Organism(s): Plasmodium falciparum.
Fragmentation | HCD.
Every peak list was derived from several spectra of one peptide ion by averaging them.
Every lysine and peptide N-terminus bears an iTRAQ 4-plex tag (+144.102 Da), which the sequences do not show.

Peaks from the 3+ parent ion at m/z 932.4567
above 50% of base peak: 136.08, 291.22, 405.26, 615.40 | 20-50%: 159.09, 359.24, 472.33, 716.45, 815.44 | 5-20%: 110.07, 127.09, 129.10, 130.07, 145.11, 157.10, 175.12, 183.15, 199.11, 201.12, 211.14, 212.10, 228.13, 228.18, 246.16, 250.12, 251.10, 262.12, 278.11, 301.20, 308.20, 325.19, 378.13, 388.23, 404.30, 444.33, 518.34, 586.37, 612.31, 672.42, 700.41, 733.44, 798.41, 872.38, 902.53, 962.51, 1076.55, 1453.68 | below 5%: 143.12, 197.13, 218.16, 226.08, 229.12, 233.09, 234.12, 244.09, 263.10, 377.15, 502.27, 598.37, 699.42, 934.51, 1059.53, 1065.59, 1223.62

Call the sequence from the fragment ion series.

Neutral mass 2794.348 Da (precursor m/z 932.4567, 3+).

With water plus a proton (19.018) as the starting point, the y ladder from the C-terminus reads:
y1 291.22: +272.20 = K(+144.10)
y2 405.26: +114.04 = N
y3 518.34: +113.08 = L/I
y4 615.40: +97.06 = P
y5 716.45: +101.05 = T
y6 902.53: +186.08 = W
y7 1065.59: +163.06 = Y
What is left from the last y ion to MH+: 1729.77 = an unassigned stretch

b-ion series, N-terminus onward, starting at 1.007 (a proton):
b1 246.16: +245.15 = T with the terminal +144.10
b2 359.24: +113.08 = L/I
b3 472.33: +113.09 = L/I
b4 586.37: +114.04 = N
b5 700.41: +114.04 = N
b6 815.44: +115.03 = D
b7 962.51: +147.07 = F
b8 1076.55: +114.04 = N
b9 1223.62: +147.07 = F
b11 1453.68: +230.06 = tentatively D + D

From b 1453.68, y 1065.59 and the neutral mass: 277.09 = a gap consistent with N + Y

What the steps support is TLLNNDFNF<230.06><277.09>YWTPLNK; they leave the rest open. L is written for L/I.

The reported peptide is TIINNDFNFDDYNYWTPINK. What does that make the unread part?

DD weighs 230.054, for the gap of 230.06.
YN weighs 277.106, for the gap of 277.09.
Total: 2794.348 Da calculated, 2794.348 Da from the precursor.

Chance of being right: 0.99
Fragment annotation: imm Y (136.08); tag ion (145.11); imm W (159.09); int(PI-CO) (183.15); int(TP) (199.11); int(PI) (211.14); a1 (218.16); int(IN) (228.13); int(FN-CO) (234.12); b1 (246.16); int(YN-CO) (250.12); int(FN) (262.12); int(DF) (263.10); int(YN) (278.11); y1 (291.22); y4^2+ (308.20); int(PIN) (325.19); b2 (359.24); int(NDF) (377.15); int(FDD) (378.13); y2-NH3 (388.23); y2 (405.26); a3 (444.33); b3 (472.33); y3 (518.34); b4 (586.37); y4-NH3 (598.37); y4 (615.40); a5 (672.42); y5-NH3 (699.42); b5 (700.41); y5 (716.45); b6-NH3 (798.41); b6 (815.44); y6 (902.53); a7 (934.51); b7 (962.51); b8-NH3 (1059.53); y7 (1065.59); b8 (1076.55); b9 (1223.62); b11 (1453.68)